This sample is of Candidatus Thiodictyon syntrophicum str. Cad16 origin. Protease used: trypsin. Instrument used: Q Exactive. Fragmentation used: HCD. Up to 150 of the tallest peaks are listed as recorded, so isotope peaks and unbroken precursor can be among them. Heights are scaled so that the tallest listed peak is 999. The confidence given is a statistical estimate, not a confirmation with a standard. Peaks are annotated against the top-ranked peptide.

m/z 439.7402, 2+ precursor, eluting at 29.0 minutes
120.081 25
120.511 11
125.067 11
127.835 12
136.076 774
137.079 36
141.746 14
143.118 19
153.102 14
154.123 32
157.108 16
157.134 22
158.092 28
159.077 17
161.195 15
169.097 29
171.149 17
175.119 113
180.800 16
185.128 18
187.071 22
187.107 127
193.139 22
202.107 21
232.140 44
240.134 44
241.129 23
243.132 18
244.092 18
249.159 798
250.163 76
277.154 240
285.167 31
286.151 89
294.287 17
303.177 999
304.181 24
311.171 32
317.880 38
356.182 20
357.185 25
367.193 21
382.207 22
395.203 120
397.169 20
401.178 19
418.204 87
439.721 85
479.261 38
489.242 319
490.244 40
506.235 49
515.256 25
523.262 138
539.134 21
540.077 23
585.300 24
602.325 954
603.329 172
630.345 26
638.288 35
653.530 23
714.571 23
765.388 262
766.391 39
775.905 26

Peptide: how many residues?
Its length is 7 residues.

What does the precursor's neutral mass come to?
877.466 Da = 2 × (m/z − 1.00728).

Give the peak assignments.
mz,ion
175.119,y(1)
303.177,y(2)
418.204,y(3)
489.242,y(4)
602.325,y(5)
765.388,y(6)
277.154,b(2)
157.108,y(1)-H2O
158.092,y(1)-NH3
285.167,y(2)-H2O
286.151,y(2)-NH3
401.178,y(3)-NH3
585.300,y(5)-NH3
249.159,a(2)
157.134,int. LA-CO
159.077,int. AD-CO
185.128,int. LA
187.071,int. AD
244.092,int. DQ
136.076,Y immonium
137.079,Y immonium 13C
250.163,a(2) 13C
304.181,y(2) 13C
490.244,y(4) 13C
603.329,y(5) 13C
766.391,y(6) 13C

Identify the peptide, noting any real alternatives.
1. LYLADQR	0.99

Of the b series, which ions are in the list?
b2.

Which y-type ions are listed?
y1, y2, y3, y4, y5 and y6.